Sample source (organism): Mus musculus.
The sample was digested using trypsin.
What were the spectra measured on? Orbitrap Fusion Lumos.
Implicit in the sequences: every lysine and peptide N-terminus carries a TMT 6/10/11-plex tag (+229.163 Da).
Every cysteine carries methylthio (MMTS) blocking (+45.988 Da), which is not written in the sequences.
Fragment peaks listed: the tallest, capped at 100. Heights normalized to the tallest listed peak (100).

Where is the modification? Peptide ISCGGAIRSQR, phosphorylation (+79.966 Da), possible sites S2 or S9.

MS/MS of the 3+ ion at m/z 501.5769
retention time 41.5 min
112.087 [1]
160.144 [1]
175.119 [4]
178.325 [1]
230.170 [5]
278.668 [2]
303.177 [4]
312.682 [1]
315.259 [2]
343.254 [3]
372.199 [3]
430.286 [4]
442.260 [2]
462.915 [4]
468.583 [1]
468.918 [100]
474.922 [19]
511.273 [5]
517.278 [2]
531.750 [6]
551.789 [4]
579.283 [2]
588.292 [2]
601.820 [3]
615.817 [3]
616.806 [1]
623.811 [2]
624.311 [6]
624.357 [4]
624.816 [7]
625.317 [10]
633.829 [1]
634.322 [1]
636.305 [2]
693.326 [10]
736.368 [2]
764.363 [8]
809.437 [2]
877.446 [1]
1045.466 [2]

The ion evidence from b2 at 430.286, b5 at 693.326 and b6 at 764.363 matches a modified S9 and not a modification on S2. Modified at S9: ISCGGAIRS(ph)QR.

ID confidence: 99%
Fragment matches: y1 175.119, y2 303.177, b1 343.254, b2 430.286, b3 579.283, b4 636.305, b5 693.326, b6 764.363, b7 877.446, b8^2 517.278, y3-H3PO4 372.199, y10-H3PO4^2 531.750, b9-H3PO4^2 551.789, b10-H3PO4^2 615.817, a1 315.259, a6 736.368, parent-H3PO4^3 468.918, Imm-R-NH3 112.087, intact tag 230.170